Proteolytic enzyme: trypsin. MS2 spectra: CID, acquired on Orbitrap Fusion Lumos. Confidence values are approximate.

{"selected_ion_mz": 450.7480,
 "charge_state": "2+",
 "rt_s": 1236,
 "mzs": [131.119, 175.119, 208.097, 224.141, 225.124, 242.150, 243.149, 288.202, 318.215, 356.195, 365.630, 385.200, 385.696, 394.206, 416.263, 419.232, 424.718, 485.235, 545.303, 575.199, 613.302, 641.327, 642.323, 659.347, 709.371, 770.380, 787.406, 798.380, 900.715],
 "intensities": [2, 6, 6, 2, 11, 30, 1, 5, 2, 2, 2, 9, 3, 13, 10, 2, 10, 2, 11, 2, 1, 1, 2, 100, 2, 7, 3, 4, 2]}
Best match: LQDQQLR 65%; or QLDQQLR 5%; or something else 30%
These differ by one swap of neighbours.
Precursor neutral mass: 899.481 Da
Ion assignments (first sequence): 175.119 is y1; 224.141 is b2-H2O; 225.124 is b2-NH3; 242.150 is b2; 288.202 is y2; 385.200 is y6-H2O(2+); 385.696 is y6-NH3(2+); 394.206 is y6(2+); 416.263 is y3; 485.235 is b4; 642.323 is y5-NH3; 659.347 is y5; 770.380 is y6-NH3; 787.406 is y6